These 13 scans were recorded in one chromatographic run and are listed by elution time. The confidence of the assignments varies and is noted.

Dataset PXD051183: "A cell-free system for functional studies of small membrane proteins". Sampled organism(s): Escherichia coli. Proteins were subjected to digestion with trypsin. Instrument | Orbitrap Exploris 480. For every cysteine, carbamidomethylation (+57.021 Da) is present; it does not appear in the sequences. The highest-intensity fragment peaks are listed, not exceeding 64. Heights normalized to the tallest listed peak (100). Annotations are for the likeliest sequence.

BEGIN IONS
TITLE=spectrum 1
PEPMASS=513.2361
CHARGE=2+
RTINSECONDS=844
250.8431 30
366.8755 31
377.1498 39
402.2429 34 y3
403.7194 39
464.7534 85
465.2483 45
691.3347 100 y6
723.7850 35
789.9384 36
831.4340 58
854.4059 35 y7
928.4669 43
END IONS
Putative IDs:
* GNYSSDLNR (more likely than not, 80%)
Precursor neutral mass: 1024.458 Da

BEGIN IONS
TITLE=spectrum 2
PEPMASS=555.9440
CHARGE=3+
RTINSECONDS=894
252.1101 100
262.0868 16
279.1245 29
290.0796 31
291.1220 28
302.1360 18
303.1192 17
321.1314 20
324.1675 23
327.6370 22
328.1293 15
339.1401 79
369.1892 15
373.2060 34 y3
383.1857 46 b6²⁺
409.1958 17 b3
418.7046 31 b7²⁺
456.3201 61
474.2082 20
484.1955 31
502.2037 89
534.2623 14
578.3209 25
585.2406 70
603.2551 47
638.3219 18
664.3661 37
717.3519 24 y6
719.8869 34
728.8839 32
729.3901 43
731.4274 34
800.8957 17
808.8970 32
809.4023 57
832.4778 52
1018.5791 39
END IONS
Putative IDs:
* DRHVEQALNETPEK (more likely than not, 70%)
Precursor neutral mass: 1664.810 Da

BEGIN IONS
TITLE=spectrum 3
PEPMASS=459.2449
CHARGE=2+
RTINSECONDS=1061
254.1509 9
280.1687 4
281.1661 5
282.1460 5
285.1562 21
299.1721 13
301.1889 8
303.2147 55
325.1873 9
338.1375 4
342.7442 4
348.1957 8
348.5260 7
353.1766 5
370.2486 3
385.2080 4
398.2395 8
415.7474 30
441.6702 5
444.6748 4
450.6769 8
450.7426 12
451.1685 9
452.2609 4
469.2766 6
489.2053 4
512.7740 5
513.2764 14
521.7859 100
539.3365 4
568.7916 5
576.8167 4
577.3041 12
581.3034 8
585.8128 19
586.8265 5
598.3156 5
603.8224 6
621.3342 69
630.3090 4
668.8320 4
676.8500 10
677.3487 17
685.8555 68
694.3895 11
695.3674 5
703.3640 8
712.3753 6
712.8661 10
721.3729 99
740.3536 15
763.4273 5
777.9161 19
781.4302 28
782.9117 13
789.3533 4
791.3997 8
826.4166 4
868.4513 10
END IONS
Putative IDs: unassigned
Precursor neutral mass: 916.475 Da

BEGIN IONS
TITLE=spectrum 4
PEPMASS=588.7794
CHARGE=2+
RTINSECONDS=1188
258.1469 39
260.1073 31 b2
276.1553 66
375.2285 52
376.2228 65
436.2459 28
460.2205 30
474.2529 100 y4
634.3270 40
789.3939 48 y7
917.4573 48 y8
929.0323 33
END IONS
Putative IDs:
* MQQSIDPAMR (highly likely, 85%)
Chemical formula: C47H81N15O16S2; Precursor mass error: +1.3 ppm; From protein: Heme exporter protein C (ccmC, P0ABM3); Precursor neutral mass: 1175.544 Da

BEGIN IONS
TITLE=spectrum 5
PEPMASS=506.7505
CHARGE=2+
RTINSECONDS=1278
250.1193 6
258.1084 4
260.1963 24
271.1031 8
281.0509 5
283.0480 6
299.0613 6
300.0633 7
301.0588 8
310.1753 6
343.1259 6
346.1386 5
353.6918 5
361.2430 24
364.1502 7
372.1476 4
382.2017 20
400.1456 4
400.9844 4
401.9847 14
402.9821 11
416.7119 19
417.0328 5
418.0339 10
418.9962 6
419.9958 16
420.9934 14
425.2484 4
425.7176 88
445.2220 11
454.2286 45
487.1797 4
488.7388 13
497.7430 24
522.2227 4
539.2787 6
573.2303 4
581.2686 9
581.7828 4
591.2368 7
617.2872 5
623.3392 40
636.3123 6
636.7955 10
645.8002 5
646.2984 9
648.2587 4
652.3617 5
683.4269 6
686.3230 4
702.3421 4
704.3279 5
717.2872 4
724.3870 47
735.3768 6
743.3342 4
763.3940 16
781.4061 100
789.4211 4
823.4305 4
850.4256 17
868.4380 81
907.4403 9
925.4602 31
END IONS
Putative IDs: unassigned
Precursor neutral mass: 1011.486 Da

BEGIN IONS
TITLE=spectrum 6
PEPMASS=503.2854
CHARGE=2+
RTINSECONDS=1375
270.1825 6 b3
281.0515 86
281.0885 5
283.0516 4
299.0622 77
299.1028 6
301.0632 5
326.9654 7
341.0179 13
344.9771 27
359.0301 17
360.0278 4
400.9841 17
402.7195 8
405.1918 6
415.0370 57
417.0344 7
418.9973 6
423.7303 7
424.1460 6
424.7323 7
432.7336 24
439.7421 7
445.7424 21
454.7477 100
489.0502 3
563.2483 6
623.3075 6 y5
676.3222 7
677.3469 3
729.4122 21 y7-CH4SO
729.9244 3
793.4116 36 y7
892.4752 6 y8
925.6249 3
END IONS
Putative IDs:
* LVGLVM[+15.9949]TEK (more likely than not, 70%)
Precursor neutral mass: 1004.556 Da

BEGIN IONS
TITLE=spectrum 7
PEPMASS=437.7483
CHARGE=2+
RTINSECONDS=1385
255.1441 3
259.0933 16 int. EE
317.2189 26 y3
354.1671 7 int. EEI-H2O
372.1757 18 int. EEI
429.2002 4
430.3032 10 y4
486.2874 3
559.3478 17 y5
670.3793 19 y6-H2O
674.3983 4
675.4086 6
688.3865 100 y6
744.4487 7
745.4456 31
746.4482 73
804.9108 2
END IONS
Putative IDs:
* SVEEILGK (highly likely, 95%)
Chemical formula: C38H67N9O14; Precursor mass error: +1.5 ppm; From protein: Small ribosomal subunit protein uS5 (rpsE, P0A7W3); Precursor neutral mass: 873.482 Da

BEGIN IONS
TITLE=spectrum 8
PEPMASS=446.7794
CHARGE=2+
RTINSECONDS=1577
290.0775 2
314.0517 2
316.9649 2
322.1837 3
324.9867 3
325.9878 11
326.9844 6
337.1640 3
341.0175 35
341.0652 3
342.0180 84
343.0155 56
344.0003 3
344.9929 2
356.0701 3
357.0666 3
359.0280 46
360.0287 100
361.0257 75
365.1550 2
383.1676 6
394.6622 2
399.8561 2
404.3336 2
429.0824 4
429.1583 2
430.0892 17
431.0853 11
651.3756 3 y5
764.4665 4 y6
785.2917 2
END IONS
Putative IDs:
* KIIDYIK (less likely, 35%)
Precursor neutral mass: 891.544 Da

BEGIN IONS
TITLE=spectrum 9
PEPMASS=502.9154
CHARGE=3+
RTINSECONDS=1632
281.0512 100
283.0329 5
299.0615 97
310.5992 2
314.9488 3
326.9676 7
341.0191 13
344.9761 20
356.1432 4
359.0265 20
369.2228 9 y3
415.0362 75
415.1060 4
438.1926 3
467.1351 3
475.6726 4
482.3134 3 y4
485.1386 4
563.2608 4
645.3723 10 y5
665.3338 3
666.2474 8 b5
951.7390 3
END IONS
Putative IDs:
* M[+15.9949]YPEEPVYLPPR (highly likely, 90%)
Chemical formula: C70H103N15O20S; Precursor mass error: +1.3 ppm; From protein: NADH-quinone oxidoreductase subunit I (nuoI, P0AFD8); Precursor neutral mass: 1505.724 Da

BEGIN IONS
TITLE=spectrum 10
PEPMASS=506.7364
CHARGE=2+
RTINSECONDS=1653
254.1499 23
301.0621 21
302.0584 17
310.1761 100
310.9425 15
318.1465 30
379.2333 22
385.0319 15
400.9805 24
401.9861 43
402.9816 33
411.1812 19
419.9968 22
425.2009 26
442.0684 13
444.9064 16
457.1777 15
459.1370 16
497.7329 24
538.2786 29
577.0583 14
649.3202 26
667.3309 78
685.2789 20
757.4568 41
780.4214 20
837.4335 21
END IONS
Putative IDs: not identified
Precursor neutral mass: 1011.458 Da

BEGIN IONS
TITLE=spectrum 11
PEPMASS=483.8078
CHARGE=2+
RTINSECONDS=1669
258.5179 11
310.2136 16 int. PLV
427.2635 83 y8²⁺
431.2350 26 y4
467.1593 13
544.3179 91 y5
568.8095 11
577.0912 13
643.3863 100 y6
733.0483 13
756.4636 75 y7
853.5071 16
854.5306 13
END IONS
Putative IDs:
* IPLVIANAR (highly likely, 95%)
Chemical formula: C44H79N13O11; Precursor mass error: -1.2 ppm; From protein: 3-deoxy-D-manno-octulosonic acid transferase (waaA, P0AC77); Precursor neutral mass: 965.601 Da

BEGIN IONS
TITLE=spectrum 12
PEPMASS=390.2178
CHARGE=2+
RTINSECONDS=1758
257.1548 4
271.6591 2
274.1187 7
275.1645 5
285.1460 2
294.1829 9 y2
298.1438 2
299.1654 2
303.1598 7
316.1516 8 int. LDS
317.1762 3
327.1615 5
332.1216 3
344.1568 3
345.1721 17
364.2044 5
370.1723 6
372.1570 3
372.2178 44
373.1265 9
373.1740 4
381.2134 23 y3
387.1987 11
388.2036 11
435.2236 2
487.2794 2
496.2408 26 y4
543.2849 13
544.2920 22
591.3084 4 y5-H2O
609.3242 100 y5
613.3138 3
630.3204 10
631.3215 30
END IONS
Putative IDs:
* GILDSFK (more likely than not, 80%)
Precursor neutral mass: 778.421 Da

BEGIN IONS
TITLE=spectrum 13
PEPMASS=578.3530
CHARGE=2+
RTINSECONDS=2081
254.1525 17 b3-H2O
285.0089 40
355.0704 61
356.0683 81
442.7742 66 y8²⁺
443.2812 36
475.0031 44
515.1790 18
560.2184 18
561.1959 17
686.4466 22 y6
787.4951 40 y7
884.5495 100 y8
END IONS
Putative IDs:
* ASLPTIELALK (highly likely, 90%)
Chemical formula: C53H94N12O16; Precursor mass error: +0.3 ppm; From protein: Phosphoglycerate kinase (pgk, Q8XD03); Precursor neutral mass: 1154.691 Da